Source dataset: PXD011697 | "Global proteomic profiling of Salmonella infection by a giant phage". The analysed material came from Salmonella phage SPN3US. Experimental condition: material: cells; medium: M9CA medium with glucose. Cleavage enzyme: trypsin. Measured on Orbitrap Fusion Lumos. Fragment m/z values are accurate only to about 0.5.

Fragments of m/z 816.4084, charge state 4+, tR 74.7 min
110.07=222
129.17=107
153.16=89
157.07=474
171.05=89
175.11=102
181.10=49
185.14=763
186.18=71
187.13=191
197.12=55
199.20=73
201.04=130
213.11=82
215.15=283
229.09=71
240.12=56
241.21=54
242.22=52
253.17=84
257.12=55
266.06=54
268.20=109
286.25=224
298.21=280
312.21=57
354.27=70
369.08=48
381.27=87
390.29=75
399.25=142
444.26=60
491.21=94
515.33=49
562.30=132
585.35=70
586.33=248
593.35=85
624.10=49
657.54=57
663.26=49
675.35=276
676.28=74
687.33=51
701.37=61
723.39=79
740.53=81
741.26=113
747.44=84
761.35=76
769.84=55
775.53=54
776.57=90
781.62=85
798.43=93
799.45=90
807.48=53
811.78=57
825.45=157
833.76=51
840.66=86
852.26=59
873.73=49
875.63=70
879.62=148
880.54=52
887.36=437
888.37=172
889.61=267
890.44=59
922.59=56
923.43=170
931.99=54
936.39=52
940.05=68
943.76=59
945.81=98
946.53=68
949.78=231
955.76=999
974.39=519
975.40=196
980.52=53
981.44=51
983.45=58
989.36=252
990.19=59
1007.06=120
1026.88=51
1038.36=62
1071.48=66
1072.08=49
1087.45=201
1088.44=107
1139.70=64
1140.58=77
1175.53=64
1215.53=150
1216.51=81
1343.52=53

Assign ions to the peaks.
y1 at 175.11; y3 at 390.29; y4 at 491.21; y5 at 562.30; y6 at 675.35; y8 at 887.36; y8(2+) at 444.26; y9 at 974.39; y10 at 1087.45; y11 at 1215.53; y14(2+) at 776.57; y15(2+) at 840.66; y17(2+) at 1007.06; y18(2+) at 1071.48; y20(2+) at 1175.53; y23(3+) at 879.62; y24(3+) at 923.43; y25(3+) at 955.76; y26(3+) at 989.36; b2 at 185.14; b3 at 298.21; b4 at 399.25; b4-H2O at 381.27; a2 or y1-H2O at 157.07; imm(H) at 110.07; y6 isotope at 676.28; y8 isotope at 888.37; y9 isotope at 975.40; y11 isotope at 1216.51

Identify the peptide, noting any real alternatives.
LALTPMGTQAHEWFQAHQQISPDLATSQR
Confidence in the match: very strong, 99%
Alternative assignments: none in contention

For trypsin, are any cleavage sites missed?
None.

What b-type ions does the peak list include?
b2, b3 and b4.

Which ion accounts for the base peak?
The ion y25(3+) gives the peak at m/z 955.76; it corresponds to the last 25 residues (PMGTQAHEWFQAHQQISPDLATSQR), charge 3+.